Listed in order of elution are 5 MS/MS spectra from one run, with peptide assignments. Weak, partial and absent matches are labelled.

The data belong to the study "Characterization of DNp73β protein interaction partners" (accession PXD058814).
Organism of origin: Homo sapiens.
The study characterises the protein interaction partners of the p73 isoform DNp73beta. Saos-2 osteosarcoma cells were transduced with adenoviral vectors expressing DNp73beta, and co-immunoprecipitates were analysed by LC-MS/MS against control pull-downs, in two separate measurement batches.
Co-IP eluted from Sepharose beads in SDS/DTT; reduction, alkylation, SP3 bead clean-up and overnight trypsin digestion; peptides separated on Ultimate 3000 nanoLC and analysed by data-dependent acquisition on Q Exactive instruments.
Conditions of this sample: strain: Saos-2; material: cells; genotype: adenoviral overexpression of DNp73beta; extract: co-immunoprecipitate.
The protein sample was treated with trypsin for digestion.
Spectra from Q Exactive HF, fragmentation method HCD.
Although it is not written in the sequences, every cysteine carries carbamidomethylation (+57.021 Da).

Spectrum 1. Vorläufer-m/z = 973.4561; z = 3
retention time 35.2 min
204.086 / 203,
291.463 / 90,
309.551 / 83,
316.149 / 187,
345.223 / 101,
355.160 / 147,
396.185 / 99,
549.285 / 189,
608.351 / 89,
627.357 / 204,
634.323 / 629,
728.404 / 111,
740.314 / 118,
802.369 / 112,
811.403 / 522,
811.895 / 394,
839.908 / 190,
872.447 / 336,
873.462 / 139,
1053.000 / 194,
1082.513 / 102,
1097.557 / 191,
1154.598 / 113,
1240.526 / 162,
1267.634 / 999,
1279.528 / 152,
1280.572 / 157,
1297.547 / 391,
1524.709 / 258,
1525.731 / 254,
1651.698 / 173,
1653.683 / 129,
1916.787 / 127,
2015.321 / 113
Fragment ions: 345.22 y3, 627.36 y6, 728.40 y7, 872.45 y9, 1097.56 y11, 549.29 y11++, 1154.60 y12, 1267.63 y13, 634.32 y13++, 811.40 y17++, 839.91 y18++, 1240.53 b15, 1297.55 b16, 1651.70 b20, 740.31 b9-H2O, 355.16 internal-SGPP[Oxidation], 396.19 internal-P[Oxidation]GPQ
Peptide: GPTGSP[Oxidation]GTSGPP[Oxidation]GSAGPP[Oxidation]GSP[Oxidation]GPQGSTGPQGIR (doubtful, 35%)
Observed mass: 2917.346 Da

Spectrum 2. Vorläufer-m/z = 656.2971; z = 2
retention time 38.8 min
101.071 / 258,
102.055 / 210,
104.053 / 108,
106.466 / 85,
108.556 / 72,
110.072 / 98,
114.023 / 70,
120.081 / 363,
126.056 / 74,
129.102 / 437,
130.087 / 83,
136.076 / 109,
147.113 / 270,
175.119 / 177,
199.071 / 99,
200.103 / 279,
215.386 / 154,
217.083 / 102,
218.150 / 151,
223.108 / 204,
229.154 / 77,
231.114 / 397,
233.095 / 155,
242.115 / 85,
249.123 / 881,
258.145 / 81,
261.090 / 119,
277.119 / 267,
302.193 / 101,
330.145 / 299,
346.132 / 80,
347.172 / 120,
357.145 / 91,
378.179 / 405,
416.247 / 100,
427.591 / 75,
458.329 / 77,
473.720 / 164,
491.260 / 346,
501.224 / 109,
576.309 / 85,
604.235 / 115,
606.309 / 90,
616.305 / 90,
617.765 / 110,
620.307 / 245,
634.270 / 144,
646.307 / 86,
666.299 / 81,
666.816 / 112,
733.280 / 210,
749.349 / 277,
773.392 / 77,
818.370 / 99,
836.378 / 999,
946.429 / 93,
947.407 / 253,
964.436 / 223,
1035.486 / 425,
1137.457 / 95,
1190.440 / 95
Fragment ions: 147.11 y1, 218.15 y2, 378.18 y3, 491.26 y4, 620.31 y5, 749.35 y6, 836.38 y7, 964.44 y8, 1035.49 y9, 277.12 b2, 129.10 y1-H2O, 130.09 y1-NH3, 818.37 y7-H2O, 946.43 y8-H2O, 947.41 y8-NH3, 473.72 y8-H2O++, 330.15 b3-H2O, 102.06 a1, 249.12 a2, 199.07 internal-SE-H2O, 200.10 internal-AQ, 217.08 internal-SE, 347.17 internal-FAQ, 101.07 imm Q, 120.08 imm F
Peptide: EFAQSEELCAK (confident, 99%)
Mass error: -1.2 ppm; Explained intensity: 64%; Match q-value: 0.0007; Source protein: Drebrin (DBN1, Q16643); Observed mass: 1310.580 Da; Specificity: one end was not made by the enzyme

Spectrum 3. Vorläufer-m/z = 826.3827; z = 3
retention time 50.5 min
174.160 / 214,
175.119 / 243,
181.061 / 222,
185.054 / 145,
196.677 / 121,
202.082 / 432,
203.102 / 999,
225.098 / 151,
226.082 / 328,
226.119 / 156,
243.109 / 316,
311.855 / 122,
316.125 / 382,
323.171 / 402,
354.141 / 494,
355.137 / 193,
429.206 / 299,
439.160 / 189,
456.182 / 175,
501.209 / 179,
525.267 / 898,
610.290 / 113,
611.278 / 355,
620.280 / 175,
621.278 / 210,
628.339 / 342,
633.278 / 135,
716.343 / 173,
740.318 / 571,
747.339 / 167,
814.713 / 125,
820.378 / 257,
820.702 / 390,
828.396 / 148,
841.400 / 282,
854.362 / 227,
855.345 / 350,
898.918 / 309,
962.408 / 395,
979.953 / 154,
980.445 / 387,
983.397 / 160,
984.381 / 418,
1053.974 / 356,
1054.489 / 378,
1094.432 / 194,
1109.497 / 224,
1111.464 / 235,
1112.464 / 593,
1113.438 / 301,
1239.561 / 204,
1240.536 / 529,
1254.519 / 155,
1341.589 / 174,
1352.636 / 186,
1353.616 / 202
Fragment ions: 175.12 y1, 611.28 y5, 740.32 y6, 855.35 y7, 984.38 y8, 1112.46 y9, 1240.54 y10, 1353.62 y11, 841.40 y14++, 898.92 y15++, 980.45 y16++, 1053.97 y17++, 243.11 b2, 1094.43 y9-H2O, 1109.50 y18-NH3++, 225.10 b2-H2O, 226.08 b2-NH3, 354.14 b3-NH3, 501.21 b4-NH3, 820.38 precursor-H2O+++, 820.70 precursor-NH3+++
Peptide: QNQFYDTQVIKQEN[Deamidated]ESGYER (tentative, 50%); or QNQFYDTQ[Deamidated]VIKQENESGYER (doubtful, 35%)
Source protein: Heterogeneous nuclear ribonucleoprotein U-like protein 1 (HNRNPUL1, Q9BUJ2); Observed mass: 2476.126 Da

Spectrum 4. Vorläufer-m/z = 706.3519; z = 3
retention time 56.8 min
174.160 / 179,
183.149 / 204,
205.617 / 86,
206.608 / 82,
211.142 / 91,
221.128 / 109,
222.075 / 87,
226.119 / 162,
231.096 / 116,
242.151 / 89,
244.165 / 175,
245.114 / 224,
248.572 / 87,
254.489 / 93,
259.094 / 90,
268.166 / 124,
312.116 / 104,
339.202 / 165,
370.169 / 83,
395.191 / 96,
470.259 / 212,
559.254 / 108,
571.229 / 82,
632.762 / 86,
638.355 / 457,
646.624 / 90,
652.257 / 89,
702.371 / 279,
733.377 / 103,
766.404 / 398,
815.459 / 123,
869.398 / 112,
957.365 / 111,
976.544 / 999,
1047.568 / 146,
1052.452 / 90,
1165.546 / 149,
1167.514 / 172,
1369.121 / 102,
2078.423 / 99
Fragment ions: 244.17 y2, 470.26 y4, 638.36 y6, 766.40 y8, 976.54 y10, 1047.57 y11, 259.09 b2, 957.37 b9, 312.12 b3-H2O, 1052.45 b10-H2O, 231.10 a2, 183.15 internal-PL-CO, 211.14 internal-PL, 226.12 internal-PQ, 242.15 internal-QL, 268.17 internal-PLG, 339.20 internal-PQL, 370.17 internal-SGPQ, 395.19 internal-PAPE
Peptide: EEAEESGPQLAPLGAPAPEPK (fairly confident, 90%)
Mass error: +0.7 ppm; Explained intensity: 61%; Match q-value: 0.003; Source protein: EF-hand domain-containing protein D1 (EFHD1, Q9BUP0); Observed mass: 2116.034 Da

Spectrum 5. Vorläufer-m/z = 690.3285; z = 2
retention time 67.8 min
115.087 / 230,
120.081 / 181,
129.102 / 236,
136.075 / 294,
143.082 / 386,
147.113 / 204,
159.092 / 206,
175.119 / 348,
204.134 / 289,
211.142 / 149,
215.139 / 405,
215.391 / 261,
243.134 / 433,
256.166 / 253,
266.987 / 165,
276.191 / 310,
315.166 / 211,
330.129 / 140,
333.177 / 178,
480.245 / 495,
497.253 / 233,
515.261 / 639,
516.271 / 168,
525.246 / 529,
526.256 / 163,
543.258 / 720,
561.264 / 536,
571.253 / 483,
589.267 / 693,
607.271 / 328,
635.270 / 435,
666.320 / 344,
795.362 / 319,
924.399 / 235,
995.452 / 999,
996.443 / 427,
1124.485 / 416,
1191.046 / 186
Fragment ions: 147.11 y1, 204.13 y2, 333.18 y3, 480.25 y4, 666.32 y5, 795.36 y6, 995.45 y8, 1124.49 y9, 143.08 b2, 256.17 b3, 129.10 y1-H2O, 315.17 y3-H2O, 115.09 a2, 330.13 internal-EAE, 120.08 imm F, 159.09 imm W
Peptide: AALEAEEWFEGK (confident, 99%)
Mass error: +1.4 ppm; Explained intensity: 38%; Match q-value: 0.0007; Source protein: Coronin-1C (CORO1C, Q9ULV4); Observed mass: 1378.642 Da; Specificity: one end was not made by the enzyme